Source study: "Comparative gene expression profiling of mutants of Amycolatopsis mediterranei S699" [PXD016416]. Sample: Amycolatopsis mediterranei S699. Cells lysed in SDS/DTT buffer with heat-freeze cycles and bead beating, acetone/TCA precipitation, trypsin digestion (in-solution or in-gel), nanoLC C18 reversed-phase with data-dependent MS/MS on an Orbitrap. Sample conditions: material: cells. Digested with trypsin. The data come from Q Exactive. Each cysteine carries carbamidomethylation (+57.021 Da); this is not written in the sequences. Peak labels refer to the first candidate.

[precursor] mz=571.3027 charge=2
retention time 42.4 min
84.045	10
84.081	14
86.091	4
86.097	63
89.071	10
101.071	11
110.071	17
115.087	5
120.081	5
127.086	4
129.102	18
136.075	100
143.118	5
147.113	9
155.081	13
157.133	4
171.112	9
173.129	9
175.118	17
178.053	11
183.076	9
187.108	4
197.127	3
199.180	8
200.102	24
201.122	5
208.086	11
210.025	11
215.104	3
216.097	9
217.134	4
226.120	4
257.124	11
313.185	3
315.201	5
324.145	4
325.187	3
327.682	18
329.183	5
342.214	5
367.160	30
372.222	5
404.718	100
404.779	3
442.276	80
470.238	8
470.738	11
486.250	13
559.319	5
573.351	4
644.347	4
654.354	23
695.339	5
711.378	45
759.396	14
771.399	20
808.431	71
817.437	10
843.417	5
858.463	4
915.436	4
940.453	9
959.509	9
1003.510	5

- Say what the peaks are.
  y8 2+ = 404.718, imm. Y = 136.075, y4 = 442.276, y8 = 808.431, imm. L/I = 86.097, y7 = 711.378, internal PGPD = 367.160, y6 = 654.354, y6 2+ = 327.682, y1 = 175.118, y9 2+ = 486.250, internal PG = 155.081, b2 = 171.112, b5-H2O = 470.238, a2 = 143.118, internal PG-CO = 127.086, internal PV = 197.127

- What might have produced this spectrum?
    LGYPGPDPVAR (prob. 99%)

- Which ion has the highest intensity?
  m/z 404.718 is assigned as y8 2+, that is, the last 8 residues (PGPDPVAR), charge 2+.

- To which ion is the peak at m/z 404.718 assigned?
  You are looking at y8 2+ at m/z 404.718, which corresponds to the last 8 residues (PGPDPVAR), charge 2+.

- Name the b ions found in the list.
  b2.

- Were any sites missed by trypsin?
  Zero.